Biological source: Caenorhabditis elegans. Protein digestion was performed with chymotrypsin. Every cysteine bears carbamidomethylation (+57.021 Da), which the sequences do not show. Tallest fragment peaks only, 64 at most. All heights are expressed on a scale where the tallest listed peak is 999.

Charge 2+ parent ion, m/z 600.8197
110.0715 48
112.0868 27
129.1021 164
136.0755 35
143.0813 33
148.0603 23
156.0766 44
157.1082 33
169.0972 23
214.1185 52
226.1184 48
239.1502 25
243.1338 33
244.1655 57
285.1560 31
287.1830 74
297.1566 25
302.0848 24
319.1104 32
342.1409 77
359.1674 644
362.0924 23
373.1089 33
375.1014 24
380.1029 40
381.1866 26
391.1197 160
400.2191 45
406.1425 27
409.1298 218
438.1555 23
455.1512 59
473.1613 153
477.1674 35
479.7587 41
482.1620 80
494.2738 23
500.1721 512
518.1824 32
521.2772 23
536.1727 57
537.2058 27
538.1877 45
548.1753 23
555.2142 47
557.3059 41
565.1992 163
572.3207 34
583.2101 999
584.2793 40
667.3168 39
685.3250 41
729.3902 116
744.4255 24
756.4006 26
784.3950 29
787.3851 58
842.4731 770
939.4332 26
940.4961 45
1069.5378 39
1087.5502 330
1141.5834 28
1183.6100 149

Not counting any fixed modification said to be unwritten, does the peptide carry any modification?
No, none.

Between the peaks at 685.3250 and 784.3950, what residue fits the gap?
A gap of 99.0700 fits valine (V), residue mass 99.0684.

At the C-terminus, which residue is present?
It is leucine or isoleucine (L/I).

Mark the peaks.
842.4731: y7, 359.1674: b3 +RSD, 584.2793: b5 +PQ, 685.3250: b6 +T, 784.3950: b7 +V, 940.4961: b8 +R, 1069.5378: b9 +E, 243.1338: y2-H2O, 400.2191: y3-NH3, 342.1409: b3-NH3, 667.3168: b6-H2O, 756.4006: a7, 112.0868: imm. R-NH3

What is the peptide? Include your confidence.
1. RSDPQTVREL [99%]

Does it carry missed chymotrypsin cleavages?
None.